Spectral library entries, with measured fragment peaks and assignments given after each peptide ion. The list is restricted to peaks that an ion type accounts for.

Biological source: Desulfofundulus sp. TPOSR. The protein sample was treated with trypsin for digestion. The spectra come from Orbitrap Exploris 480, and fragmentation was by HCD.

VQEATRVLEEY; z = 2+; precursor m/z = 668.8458
102.056   12% imm. E
136.077   34% imm. Y
182.082   25% y1
200.141   6% a2
211.109   14% b2-NH3
228.135   38% b2
293.115   29% y2-H2O
311.127   5% y2
357.179   7% b3
422.160   5% y3-H2O
546.759   5% y9-NH3^2
610.308   18% y10-H2O^2
634.315   6% y5-H2O
659.840   71% p-H2O^2
685.371   8% b6
784.433   8% b7
808.434   6% y6
869.529   8% a8
897.522   15% b8
909.475   14% y7
980.509   31% y8
998.564   5% a9
1026.575   21% b9
1091.545   11% y9-H2O
1109.552   100% y9
1137.594   7% b10-H2O
1138.566   5% b10-NH3
1155.611   10% b10
1220.575   16% y10-NH3
1237.614   8% y10
Match confidence: 99%

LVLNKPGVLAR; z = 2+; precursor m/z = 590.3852
129.115   1% imm. R
155.083   1% internal-PG
158.094   2% y1-NH3
175.120   8% y1
185.165   26% a2
200.141   2% internal-LN-CO
213.161   25% b2
228.135   6% internal-LN
243.146   10% internal-NK
246.156   1% y2
306.694   1% y6^2
326.245   5% b3
327.204   2% internal-VLN
356.232   5% internal-LNK
359.238   2% y3
370.744   6% y7^2
427.767   7% y8^2
438.274   2% internal-PGVLA
440.288   2% b4
475.794   6% y9-NH3^2
484.307   22% y9^2
515.332   4% y5
525.328   1% y10-NH3^2
533.841   8% y10^2
551.358   1% b5-NH3
581.875   6% p-NH3^2
595.362   3% y6-NH3
612.385   100% y6
740.480   15% y7
837.493   3% y8-NH3
854.525   25% y8
950.584   4% y9-NH3
967.610   30% y9
Match confidence: 99%

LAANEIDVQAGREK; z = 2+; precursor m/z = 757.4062
129.103   5% y1-H2O
147.113   5% y1
157.134   24% a2
185.129   50% b2
186.088   11% internal-AN
226.084   2% internal-NE-H2O
244.094   12% internal-NE
256.167   13% b3
257.127   5% internal-AAN
276.158   3% y2
315.131   18% internal-ANE
342.215   5% a4
353.184   4% b4-NH3
357.177   6% internal-NEI
370.210   11% b4
386.168   10% internal-AANE
428.216   9% internal-ANEI
471.259   11% a5
482.227   16% b5-NH3
489.280   24% y4
499.253   28% b5
508.283   5% y9^2
560.317   34% y5
563.801   5% y10-H2O^2
572.802   6% y10^2
584.344   4% a6
595.313   6% b6-NH3
612.333   9% b6
621.314   4% y11-NH3^2
621.814   4% y11-NH3^2 iso1
629.826   21% y11^2
630.328   22% y11^2 iso1
656.835   7% y12-NH3^2
657.333   9% y12-NH3^2 iso1
665.344   46% y12^2
665.845   49% y12^2 iso1
670.362   5% y6-H2O
671.348   6% y6-NH3
684.357   4% b13^2
688.376   49% y6
692.344   5% y13-NH3^2
700.863   22% y13^2
701.365   27% y13^2 iso1
727.364   10% b7
748.400   7% p-H2O^2
748.896   24% p-NH3^2
749.397   26% p-NH3^2 iso1
770.423   3% y7-NH3
787.446   54% y7
826.430   3% b8
884.467   5% y8-H2O
885.454   9% y8-NH3
902.473   100% y8
997.544   3% y9-H2O
998.536   4% y9-NH3
1015.557   60% y9
1025.538   4% b10
1126.589   4% y10-H2O
1127.595   4% y10-H2O iso1
1144.601   24% y10
1241.615   4% y11-NH3
1258.646   23% y11
1312.654   4% y12-NH3
1329.682   19% y12
1367.704   2% b13
1400.723   3% y13
Match confidence: 99%

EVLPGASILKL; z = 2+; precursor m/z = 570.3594
155.083   3% internal-PG
159.077   2% internal-AS
201.124   47% a2
211.109   10% b2-H2O
213.161   3% internal-VL
226.119   11% internal-PGA
229.119   60% b2
242.188   4% y2-H2O
260.198   15% y2
272.162   8% internal-ASI
313.153   5% internal-PGAS
324.193   3% b3-H2O
342.202   7% b3
373.283   7% y3
385.244   3% internal-ASIL
399.760   53% y8^2
426.236   12% internal-PGASI
456.302   8% y9^2
486.371   2% y4
539.321   19% internal-PGASIL
549.307   2% b6-H2O
573.396   4% y5
644.436   3% y6
701.456   11% y7
780.503   4% y8-H2O
798.511   100% y8
911.595   15% y9
991.588   6% b10-NH3
Match confidence: 99%